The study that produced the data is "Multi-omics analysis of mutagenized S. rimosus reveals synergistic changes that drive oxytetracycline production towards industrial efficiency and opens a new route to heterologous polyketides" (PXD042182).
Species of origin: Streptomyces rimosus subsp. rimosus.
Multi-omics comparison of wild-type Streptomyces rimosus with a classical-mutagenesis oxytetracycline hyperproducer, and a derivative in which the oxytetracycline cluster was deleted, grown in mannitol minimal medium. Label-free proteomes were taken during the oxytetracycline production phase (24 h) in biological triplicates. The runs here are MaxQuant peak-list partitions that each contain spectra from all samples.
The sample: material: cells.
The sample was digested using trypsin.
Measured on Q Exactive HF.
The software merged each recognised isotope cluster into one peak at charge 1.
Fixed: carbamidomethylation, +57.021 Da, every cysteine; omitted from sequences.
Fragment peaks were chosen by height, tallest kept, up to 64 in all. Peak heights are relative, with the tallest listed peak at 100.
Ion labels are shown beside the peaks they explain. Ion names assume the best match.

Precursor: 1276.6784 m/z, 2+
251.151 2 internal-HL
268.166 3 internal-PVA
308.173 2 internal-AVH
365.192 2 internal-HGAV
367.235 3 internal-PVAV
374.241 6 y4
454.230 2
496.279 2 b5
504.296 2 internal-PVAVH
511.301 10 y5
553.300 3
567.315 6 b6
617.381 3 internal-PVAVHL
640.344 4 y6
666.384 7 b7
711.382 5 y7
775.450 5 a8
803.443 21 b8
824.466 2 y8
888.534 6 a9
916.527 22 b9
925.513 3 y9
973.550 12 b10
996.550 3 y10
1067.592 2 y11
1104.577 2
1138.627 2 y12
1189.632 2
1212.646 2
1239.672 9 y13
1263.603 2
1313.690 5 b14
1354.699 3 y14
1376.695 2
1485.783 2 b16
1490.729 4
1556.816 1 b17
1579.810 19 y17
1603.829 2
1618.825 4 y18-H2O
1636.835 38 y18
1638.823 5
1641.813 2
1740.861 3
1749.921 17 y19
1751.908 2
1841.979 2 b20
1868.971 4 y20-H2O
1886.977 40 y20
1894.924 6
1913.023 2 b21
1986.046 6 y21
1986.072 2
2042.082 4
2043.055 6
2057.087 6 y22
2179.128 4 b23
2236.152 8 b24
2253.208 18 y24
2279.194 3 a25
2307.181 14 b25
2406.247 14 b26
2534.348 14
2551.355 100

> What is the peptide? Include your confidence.
1) IGEPVAVHLGPGADTAAATLAEHGAVK | confident, 99%

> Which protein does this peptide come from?
Acryloyl-CoA reductase electron transfer subunit beta (acrA, A0ABY3ZAH2), residues 29 to 55.